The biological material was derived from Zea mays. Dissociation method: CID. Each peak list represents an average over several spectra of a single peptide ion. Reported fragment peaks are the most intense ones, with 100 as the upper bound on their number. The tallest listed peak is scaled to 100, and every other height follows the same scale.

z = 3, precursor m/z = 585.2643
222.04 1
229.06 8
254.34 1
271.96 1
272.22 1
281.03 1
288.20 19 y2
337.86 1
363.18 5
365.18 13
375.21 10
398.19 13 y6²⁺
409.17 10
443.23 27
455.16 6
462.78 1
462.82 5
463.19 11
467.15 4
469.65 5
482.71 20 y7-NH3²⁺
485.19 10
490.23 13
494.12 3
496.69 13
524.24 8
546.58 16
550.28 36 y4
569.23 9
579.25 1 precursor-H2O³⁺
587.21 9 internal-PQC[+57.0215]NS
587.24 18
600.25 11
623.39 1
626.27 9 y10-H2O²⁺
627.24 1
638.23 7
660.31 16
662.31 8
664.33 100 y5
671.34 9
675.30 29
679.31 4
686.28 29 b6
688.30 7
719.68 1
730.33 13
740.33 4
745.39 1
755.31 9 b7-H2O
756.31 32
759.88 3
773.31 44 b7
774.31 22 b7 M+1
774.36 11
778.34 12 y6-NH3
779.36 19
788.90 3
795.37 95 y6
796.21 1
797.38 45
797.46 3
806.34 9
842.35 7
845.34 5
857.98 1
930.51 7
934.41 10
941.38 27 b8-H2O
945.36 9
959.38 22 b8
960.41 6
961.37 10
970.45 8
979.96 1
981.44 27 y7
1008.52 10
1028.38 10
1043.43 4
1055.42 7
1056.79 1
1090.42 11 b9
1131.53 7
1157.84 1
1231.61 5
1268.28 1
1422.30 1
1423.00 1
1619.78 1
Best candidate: VPQC[+57.0215]NSSWMNDFIR
ID confidence: 99%
Modifications: carbamidomethylation on C4 | Molecular formula: C75H112N22O23S2 | Calculated monoisotopic mass: 1752.7712 Da | Explained intensity: 48%